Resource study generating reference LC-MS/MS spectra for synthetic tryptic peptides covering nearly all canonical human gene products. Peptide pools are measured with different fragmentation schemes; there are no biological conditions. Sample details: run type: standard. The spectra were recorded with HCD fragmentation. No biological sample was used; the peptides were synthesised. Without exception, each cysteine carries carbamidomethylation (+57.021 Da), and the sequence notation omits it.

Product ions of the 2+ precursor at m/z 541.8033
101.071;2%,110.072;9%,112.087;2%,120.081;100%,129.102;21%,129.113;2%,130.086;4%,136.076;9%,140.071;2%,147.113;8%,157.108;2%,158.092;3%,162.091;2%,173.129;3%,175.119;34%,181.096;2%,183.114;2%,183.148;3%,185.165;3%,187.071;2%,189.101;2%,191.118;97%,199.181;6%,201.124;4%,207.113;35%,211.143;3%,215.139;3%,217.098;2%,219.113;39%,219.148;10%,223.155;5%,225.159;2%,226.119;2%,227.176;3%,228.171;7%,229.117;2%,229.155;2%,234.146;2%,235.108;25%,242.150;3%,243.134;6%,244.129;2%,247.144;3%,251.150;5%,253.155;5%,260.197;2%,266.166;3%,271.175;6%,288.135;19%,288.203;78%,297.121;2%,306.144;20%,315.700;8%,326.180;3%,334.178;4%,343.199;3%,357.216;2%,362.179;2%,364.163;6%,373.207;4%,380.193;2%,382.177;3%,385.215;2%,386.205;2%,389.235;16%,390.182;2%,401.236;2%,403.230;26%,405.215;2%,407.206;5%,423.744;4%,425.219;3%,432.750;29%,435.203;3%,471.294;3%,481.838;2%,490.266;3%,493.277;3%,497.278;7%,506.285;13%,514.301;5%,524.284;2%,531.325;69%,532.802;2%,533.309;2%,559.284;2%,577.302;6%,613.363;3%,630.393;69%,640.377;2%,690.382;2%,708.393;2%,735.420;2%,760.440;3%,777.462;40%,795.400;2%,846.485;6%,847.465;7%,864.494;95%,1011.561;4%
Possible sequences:
- AFSFVKDLR (0.99)
Chemical formula: C51H79N13O13 | Monoisotopic mass: 1081.5920 Da | Precursor error: +0.0 ppm | Backbone bonds with an ion: 8 of 8 | Measured neutral mass: 1081.592 Da | Order not fixed by the main ion series: none
Peak annotations: 112.087 [Imm-R-NH3]; 120.081 [Imm-F]; 129.113 [Imm-R]; 157.108 [y1-H2O]; 158.092 [y1-NH3]; 175.119 [y1]; 191.118 [a2]; 201.124 [internal DL-CO]; 207.113 [internal FS-CO]; 217.098 [internal FS-H2O]; 219.113 [b2]; 219.148 [internal FV-CO]; 228.171 [internal VK]; 229.117 [internal DL]; 235.108 [internal FS]; 244.129 [internal KD]; 247.144 [internal FV]; 266.166 [y4²⁺]; 271.175 [y2-NH3]; 288.135 [b3-H2O]; 288.203 [y2]; 306.144 [b3]; 315.700 [y5²⁺]; 334.178 [internal SFV]; 343.199 [internal VKD]; 357.216 [internal KDL]; 364.163 [internal FSF-H2O]; 382.177 [internal FSF]; 386.205 [y3-NH3]; 389.235 [y6²⁺]; 403.230 [y3]; 423.744 [y7-H2O²⁺]; 432.750 [y7²⁺]; 435.203 [b4-H2O]; 490.266 [internal FVKD]; 497.278 [y8-H2O²⁺]; 506.285 [y8²⁺]; 514.301 [y4-NH3]; 531.325 [y4]; 532.802 [precursor-H2O²⁺]; 533.309 [precursor-H2O²⁺ iso1]; 613.363 [y5-NH3]; 630.393 [y5]; 760.440 [y6-NH3]; 777.462 [y6]; 795.400 [b7]; 846.485 [y7-H2O]; 847.465 [y7-NH3]; 864.494 [y7]; 1011.561 [y8]